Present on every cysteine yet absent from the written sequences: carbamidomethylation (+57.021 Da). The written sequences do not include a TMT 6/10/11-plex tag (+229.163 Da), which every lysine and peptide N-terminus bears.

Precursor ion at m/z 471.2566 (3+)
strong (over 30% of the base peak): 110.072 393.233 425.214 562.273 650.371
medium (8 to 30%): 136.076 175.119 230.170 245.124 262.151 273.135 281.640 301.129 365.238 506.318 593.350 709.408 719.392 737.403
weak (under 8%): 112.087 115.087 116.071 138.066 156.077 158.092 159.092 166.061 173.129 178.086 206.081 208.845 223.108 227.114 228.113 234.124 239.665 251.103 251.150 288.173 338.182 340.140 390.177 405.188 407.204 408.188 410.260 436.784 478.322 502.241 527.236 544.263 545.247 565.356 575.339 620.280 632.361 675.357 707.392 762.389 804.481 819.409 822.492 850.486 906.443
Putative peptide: YISGSIHYSR (0.99)
Modified residues: only the fixed ones
Elemental formula: C61[13C]4H99N16[15N]O18
Explained intensity: 90%
Backbone bonds with an ion: 9 of 9
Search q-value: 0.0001
Protein match: Beta-galactosidase (GLB1, P16278)
Taxon: Homo sapiens
Measured neutral mass: 1410.748 Da
Residues whose order the peaks leave open: none
Assigned peaks: 110.072 is imm(H), 425.214 is y3, 393.233 is b1, 650.371 is b4, 562.273 is y4, 737.403 is b5, 230.170 is tag ion, 175.119 is y1, 709.408 is a5, 506.318 is b2, 281.640 is y4^2+, 301.129 is int(HY), 593.350 is b3, 136.076 is imm(Y), 273.135 is int(HY-CO), 365.238 is a1, 719.392 is b5-H2O, 262.151 is y2, 245.124 is y2-NH3, 158.092 is y1-NH3, 478.322 is a2, 906.443 is y8, 632.361 is b4-H2O, 575.339 is b3-H2O, 822.492 is a6, 545.247 is y4-NH3, 408.188 is y3-NH3, 407.204 is y3-H2O, 251.103 is int(YS), 112.087 is imm(R-NH3), 223.108 is int(YS-CO), 675.357 is y5, 819.409 is y7, 251.150 is int(IH), 338.182 is y5^2+, 565.356 is a3, 762.389 is y6, 544.263 is y4-H2O, 850.486 is b6

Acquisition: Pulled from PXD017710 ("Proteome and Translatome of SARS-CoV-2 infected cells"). Source organism: Homo sapiens. The sample: run type: fraction series; material: cells; fraction: 8. The proteins underwent trypsin digestion. Instrument: Q Exactive HF; fragmentation: HCD.